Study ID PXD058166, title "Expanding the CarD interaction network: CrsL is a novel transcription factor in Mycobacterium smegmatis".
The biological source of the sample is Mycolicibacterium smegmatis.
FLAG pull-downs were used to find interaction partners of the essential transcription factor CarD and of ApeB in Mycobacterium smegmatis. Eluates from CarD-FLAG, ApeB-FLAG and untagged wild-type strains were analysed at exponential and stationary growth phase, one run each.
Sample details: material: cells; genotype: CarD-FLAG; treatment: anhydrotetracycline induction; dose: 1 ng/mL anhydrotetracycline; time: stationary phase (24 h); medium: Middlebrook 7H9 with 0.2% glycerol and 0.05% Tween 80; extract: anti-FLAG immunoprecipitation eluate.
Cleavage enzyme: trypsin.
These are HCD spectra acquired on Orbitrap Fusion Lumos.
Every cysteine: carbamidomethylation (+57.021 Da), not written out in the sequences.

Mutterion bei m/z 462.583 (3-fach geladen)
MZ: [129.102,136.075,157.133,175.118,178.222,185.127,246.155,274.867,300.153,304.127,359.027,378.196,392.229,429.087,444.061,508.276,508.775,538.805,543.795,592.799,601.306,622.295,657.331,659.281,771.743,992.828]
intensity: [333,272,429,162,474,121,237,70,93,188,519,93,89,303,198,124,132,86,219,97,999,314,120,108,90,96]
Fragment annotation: 175.12 is y1 +R, 392.23 is y7(2+), 508.28 is y9(2+) +MT, 543.80 is y10(2+) +A, 601.31 is y11(2+) +D, 185.13 is b2 +AI, 300.15 is b3 +D, 592.80 is y11-NH3(2+), 157.13 is a2, 508.78 is y9(2+) 13C
Interpretation: AIDAMTPIGRGQR, high
PTMs: none | Elemental formula: C57H100N20O18S | Backbone bonds with an ion: 5 of 12 | From protein: ATP synthase subunit alpha (atpA, A0R202) | Position in protein: 155-167 | Organism: Mycolicibacterium smegmatis | Neutral mass: 1384.727 Da | Stretches of unproven order: A1-I2, M5-T6, P7-Q12